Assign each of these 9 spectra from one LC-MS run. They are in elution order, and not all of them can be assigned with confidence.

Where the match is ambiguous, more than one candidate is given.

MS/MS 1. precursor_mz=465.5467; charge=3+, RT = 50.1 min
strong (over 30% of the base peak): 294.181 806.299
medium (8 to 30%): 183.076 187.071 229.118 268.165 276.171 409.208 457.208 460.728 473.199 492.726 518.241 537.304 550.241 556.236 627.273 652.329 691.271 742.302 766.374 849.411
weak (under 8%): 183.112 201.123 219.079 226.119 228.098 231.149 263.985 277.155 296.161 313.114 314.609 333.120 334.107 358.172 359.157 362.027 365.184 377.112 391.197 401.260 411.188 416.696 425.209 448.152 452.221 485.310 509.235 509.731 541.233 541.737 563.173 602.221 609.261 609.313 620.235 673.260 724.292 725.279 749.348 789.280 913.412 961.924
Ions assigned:
| m/z | ion |
|---|---|
| 183.08 | b2+ |
| 187.07 | internal DA |
| 201.12 | internal ID-CO |
| 219.08 | internal AM(ox) |
| 229.12 | internal ID |
| 268.17 | a3+ |
| 276.17 | y2-H2O+ |
| 277.16 | y2-NH3+ |
| 294.18 | y2+ |
| 296.16 | b3+ |
| 334.11 | internal DAM(ox) |
| 358.17 | internal NDK |
| 359.16 | internal DKD |
| 377.11 | internal M(ox)ND |
| 391.20 | y3-H2O+ |
| 409.21 | y3+ |
| 411.19 | b4+ |
| 425.21 | y7-CH4SO++ |
| 448.15 | internal DAM(ox)N |
| 457.21 | y7++ |
| 460.73 | y8-CH4SO++ |
| 473.20 | internal NDKD |
| 492.73 | y8++ |
| 518.24 | y9-CH4SO++ |
| 537.30 | y4+ |
| 541.23 | y9-H2O++ |
| 541.74 | y9-H2O++ isotope |
| 550.24 | y9++ |
| 652.33 | y5+ |
| 749.35 | y6-NH3+ |
| 766.37 | y6+ |
| 849.41 | y7-CH4SO+ |
| 913.41 | y7+ |
Candidate sequences:
1) (pyro)-EAIDAM(ox)NDKDFK 75%

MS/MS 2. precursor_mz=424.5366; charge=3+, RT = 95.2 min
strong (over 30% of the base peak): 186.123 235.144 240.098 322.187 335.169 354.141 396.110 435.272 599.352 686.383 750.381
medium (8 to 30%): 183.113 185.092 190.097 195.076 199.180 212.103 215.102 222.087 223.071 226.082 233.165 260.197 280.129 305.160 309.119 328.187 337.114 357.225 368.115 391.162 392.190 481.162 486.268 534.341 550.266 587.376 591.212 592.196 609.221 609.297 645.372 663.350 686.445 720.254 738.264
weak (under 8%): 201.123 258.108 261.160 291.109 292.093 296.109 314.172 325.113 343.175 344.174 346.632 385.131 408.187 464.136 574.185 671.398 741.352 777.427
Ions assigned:
| m/z | ion |
|---|---|
| 305.16 | y2-NH3+ |
| 322.19 | y2+ |
| 368.12 | a3+ |
| 396.11 | b3+ |
| 435.27 | y3+ |
| 534.34 | y4+ |
| 591.21 | b6-H2O+ |
| 592.20 | b6-NH3+ |
| 609.22 | b6+ |
| 645.37 | y5-H2O+ |
| 720.25 | b7-H2O+ |
| 738.26 | b7+ |
| 777.43 | y7+ |
Candidate sequences:
1) EQNVGGEVLFR + an aluminium ion in place of three protons (+23.958 Da) (site open) 90%

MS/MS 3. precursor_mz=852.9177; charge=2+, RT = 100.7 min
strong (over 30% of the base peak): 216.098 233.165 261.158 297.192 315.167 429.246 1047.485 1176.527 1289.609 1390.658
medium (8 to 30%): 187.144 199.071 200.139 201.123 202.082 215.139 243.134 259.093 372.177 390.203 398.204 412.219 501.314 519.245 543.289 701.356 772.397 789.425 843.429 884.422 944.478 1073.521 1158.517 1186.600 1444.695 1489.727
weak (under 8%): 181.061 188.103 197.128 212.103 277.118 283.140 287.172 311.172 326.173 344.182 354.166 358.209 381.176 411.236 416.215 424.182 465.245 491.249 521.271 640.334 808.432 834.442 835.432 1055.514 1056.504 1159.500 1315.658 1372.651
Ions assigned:
| m/z | ion |
|---|---|
| 187.14 | internal TL-CO |
| 188.10 | a2+ |
| 197.13 | internal TL-H2O |
| 199.07 | b2-NH3+ |
| 201.12 | internal VT |
| 215.14 | internal TL |
| 216.10 | b2+ |
| 243.13 | internal LE |
| 287.17 | a3+ |
| 315.17 | b3+ |
| 326.17 | internal TLE-H2O |
| 344.18 | internal TLE |
| 398.20 | b4-H2O+ |
| 416.22 | b4+ |
| 501.31 | y4+ |
| 640.33 | b6-H2O+ |
| 884.42 | y8+ |
| 1047.49 | y9+ |
| 1158.52 | y10-H2O+ |
| 1159.50 | y10-NH3+ |
| 1176.53 | y10+ |
| 1289.61 | y11+ |
| 1372.65 | y12-H2O+ |
| 1390.66 | y12+ |
| 1489.73 | y13+ |
Candidate sequences:
1) SQVTLEYD(-h2o)GNDNVLR 45%
2) SQVTLEYDGND(-h2o)NVLR 45%
3) FIEEIETAASANPAKN 5%

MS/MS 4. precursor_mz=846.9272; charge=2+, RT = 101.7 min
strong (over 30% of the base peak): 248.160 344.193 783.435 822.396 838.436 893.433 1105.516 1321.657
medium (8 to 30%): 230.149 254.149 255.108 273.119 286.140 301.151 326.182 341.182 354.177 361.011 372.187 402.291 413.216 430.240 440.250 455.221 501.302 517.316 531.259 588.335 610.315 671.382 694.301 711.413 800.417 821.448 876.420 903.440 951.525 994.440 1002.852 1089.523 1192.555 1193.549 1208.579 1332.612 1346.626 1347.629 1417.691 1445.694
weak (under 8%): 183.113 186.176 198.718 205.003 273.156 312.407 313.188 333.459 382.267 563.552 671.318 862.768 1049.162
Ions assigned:
| m/z | ion |
|---|---|
| 230.15 | y2-H2O+ |
| 248.16 | y2+ |
| 254.15 | internal PGV |
| 255.11 | b4-H2O+ |
| 273.12 | b4+ |
| 301.15 | internal GSGV |
| 341.18 | internal SPGV |
| 344.19 | a5+ |
| 354.18 | b5-H2O+ |
| 372.19 | b5+ |
| 501.30 | y5+ |
| 588.34 | y6+ |
| 800.42 | y8+ |
| 893.43 | b10+ |
| 994.44 | y10+ |
| 1089.52 | y11-H2O+ |
| 1105.52 | b12+ |
| 1192.56 | b13+ |
| 1193.55 | b13+ isotope |
| 1208.58 | y12+ |
| 1321.66 | y13+ |
| 1346.63 | b15+ |
| 1347.63 | b15+ isotope |
| 1417.69 | a16+ |
| 1445.69 | b16+ |
Candidate sequences:
1) AGSGVLTLGDPDSPGVTK, carrying a sodium ion in place of a proton (+21.982 Da) at an undetermined site 90%

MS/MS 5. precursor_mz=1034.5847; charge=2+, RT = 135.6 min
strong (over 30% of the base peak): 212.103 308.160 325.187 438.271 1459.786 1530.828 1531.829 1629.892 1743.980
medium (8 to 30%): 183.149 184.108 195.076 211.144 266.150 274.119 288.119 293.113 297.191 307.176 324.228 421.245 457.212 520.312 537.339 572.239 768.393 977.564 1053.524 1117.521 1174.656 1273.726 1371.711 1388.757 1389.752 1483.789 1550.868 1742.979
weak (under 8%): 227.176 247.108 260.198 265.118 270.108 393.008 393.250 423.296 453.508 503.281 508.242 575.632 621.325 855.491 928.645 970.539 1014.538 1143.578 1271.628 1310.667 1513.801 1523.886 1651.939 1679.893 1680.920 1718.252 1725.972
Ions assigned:
| m/z | ion |
|---|---|
| 183.15 | internal PI-CO |
| 184.11 | a2+ |
| 195.08 | b2-NH3+ |
| 211.14 | internal PI |
| 212.10 | b2+ |
| 227.18 | internal IL |
| 260.20 | y2+ |
| 297.19 | a3+ |
| 307.18 | b3-H2O+ |
| 308.16 | b3-NH3+ |
| 324.23 | internal PIL |
| 325.19 | b3+ |
| 421.25 | b4-NH3+ |
| 423.30 | internal PILV |
| 438.27 | b4+ |
| 520.31 | b5-NH3+ |
| 537.34 | b5+ |
| 855.49 | y8+ |
| 1174.66 | y10+ |
| 1273.73 | y11+ |
| 1388.76 | y12+ |
| 1389.75 | y12+ isotope |
| 1459.79 | y13+ |
| 1513.80 | y14-NH3+ |
| 1530.83 | y14+ |
| 1531.83 | y14+ isotope |
| 1550.87 | b15+ |
| 1629.89 | y15+ |
| 1742.98 | y16+ |
| 1743.98 | y16+ isotope |
Candidate sequences:
1) NPILVAADVYRPAAVEQLK via the M+1 peak 99%
Calculated monoisotopic mass: 2066.1524 Da

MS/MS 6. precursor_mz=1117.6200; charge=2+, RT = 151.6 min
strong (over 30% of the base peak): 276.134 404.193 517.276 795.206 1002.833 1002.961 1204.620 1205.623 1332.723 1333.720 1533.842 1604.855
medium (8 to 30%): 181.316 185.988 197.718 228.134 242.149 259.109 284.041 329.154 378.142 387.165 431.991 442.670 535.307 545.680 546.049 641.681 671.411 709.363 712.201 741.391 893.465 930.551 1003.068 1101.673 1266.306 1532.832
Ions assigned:
| m/z | ion |
|---|---|
| 259.11 | b2-NH3+ |
| 276.13 | b2+ |
| 387.17 | b3-NH3+ |
| 404.19 | b3+ |
| 517.28 | b4+ |
| 535.31 | y5+ |
| 893.47 | y8+ |
| 1204.62 | y11+ |
| 1205.62 | y11+ isotope |
| 1332.72 | y12+ |
| 1333.72 | y12+ isotope |
| 1532.83 | y14+ |
| 1533.84 | y14+ isotope |
Candidate sequences:
1) FQQLLASIKPVDMNLTSTVK via the M+1 peak 90%
Calculated monoisotopic mass: 2232.2188 Da

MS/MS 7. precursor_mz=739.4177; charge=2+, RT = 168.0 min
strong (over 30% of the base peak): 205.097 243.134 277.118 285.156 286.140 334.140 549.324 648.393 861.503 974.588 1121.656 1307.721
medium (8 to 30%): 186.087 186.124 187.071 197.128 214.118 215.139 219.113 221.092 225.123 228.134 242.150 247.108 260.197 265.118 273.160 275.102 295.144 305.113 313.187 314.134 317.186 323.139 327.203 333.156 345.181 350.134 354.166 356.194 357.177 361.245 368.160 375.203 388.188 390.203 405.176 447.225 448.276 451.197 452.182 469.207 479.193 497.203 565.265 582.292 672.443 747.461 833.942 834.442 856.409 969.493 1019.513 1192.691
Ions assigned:
| m/z | ion |
|---|---|
| 186.12 | internal NV-CO |
| 187.07 | internal N(deam)A |
| 197.13 | internal TL-H2O |
| 214.12 | internal NV |
| 215.14 | internal TL |
| 219.11 | internal AF |
| 228.13 | internal IN |
| 260.20 | y2+ |
| 286.14 | b3+ |
| 313.19 | internal NVV |
| 327.20 | internal INV |
| 334.14 | internal N(deam)AF |
| 357.18 | b4+ |
| 361.25 | y3+ |
| 375.20 | internal FIN |
| 447.23 | internal N(deam)AFI |
| 448.28 | y4+ |
| 549.32 | y5+ |
| 648.39 | y6+ |
| 747.46 | y7+ |
| 861.50 | y8+ |
| 974.59 | y9+ |
| 1121.66 | y10+ |
| 1192.69 | y11+ |
| 1307.72 | y12+ |
Candidate sequences:
1) AVN(deam)AFINVVTSTLK 99%
Calculated monoisotopic mass: 1476.8188 Da

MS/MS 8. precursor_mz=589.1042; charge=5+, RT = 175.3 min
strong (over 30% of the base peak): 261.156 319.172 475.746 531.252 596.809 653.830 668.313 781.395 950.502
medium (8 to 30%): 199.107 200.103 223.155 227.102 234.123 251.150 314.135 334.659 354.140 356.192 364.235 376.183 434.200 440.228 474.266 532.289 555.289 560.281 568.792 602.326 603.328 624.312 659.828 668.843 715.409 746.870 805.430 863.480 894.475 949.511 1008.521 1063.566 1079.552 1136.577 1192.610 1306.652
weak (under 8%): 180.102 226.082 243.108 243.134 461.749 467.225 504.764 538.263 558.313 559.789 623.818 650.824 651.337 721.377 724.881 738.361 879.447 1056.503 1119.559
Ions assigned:
| m/z | ion |
|---|---|
| 200.10 | internal AQ |
| 223.16 | a2+ |
| 243.11 | internal QN |
| 243.13 | internal LE |
| 251.15 | b2+ |
| 319.17 | y3+ |
| 334.66 | y6++ |
| 356.19 | internal QNL |
| 364.24 | b3+ |
| 434.20 | y4+ |
| 440.23 | b8++ |
| 475.75 | b9++ |
| 504.76 | y9++ |
| 531.25 | y5+ |
| 532.29 | b10++ |
| 558.31 | b5+ |
| 559.79 | y10-H2O++ |
| 560.28 | y10-NH3++ |
| 568.79 | y10++ |
| 596.81 | b11++ |
| 623.82 | y11-H2O++ |
| 624.31 | y11-NH3++ |
| 653.83 | b12++ |
| 659.83 | y12-NH3++ |
| 668.31 | y6+ |
| 721.38 | b6+ |
| 724.88 | y13++ |
| 738.36 | b13-NH3++ |
| 746.87 | b13++ |
| 781.40 | y7+ |
| 879.45 | b8+ |
| 894.48 | y8+ |
| 1008.52 | y9+ |
| 1063.57 | b10+ |
| 1119.56 | y10-NH3+ |
| 1136.58 | y10+ |
| 1192.61 | b11+ |
| 1306.65 | b12+ |
Candidate sequences:
1) LHLGHYTGALENWIAQQNLLHPDGSR via the M+1 peak 99%
Calculated monoisotopic mass: 2939.4791 Da

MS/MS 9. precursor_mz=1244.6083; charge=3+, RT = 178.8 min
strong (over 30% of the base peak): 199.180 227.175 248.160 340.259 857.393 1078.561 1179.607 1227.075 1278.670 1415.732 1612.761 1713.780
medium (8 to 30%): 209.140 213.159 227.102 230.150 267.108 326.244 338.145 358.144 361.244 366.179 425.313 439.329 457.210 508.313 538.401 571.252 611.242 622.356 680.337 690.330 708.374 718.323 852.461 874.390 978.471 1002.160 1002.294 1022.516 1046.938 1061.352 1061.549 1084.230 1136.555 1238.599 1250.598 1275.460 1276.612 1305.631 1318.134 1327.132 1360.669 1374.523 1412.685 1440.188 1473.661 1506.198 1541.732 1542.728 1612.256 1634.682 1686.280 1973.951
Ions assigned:
| m/z | ion |
|---|---|
| 199.18 | a2+ |
| 213.16 | internal IV |
| 227.10 | internal PE |
| 227.18 | b2+ |
| 230.15 | y2-H2O+ |
| 248.16 | y2+ |
| 267.11 | internal EH |
| 326.24 | internal IIV |
| 338.15 | internal AEH |
| 340.26 | b3+ |
| 358.14 | internal PEM |
| 361.24 | y3+ |
| 366.18 | internal EHV |
| 425.31 | internal IIVV |
| 439.33 | b4+ |
| 457.21 | internal PEMV |
| 508.31 | y4+ |
| 538.40 | b5+ |
| 571.25 | internal PEMVN |
| 622.36 | y5+ |
| 708.37 | y12++ |
| 718.32 | internal PEMVNF |
| 852.46 | y7+ |
| 857.39 | b15++ |
| 978.47 | b17-H2O++ |
| 1078.56 | y9+ |
| 1179.61 | y10+ |
| 1227.08 | b22++ |
| 1238.60 | p-NH3+++ |
| 1276.61 | b23++ |
| 1278.67 | y11+ |
| 1318.13 | b24-H2O++ |
| 1327.13 | b24++ |
| 1412.69 | b12+ |
| 1415.73 | y12+ |
| 1440.19 | b26++ |
| 1541.73 | b13+ |
| 1542.73 | b13+ isotope |
| 1612.26 | b29++ |
| 1612.76 | b29++ isotope |
| 1713.78 | b15+ |
Candidate sequences:
1) LIIVVDDEDREDEGDFIAAAEHVTPEMVNFITK via the M+1 peak 99%
Calculated monoisotopic mass: 3729.8084 Da

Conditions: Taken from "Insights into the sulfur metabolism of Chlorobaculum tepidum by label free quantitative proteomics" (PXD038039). Species sampled: Chlorobaculum tepidum TLS. Conditions of this sample: material: whole cell lysate; time: 20 hours post incubation. Digest: trypsin. MS/MS fragmentation: HCD.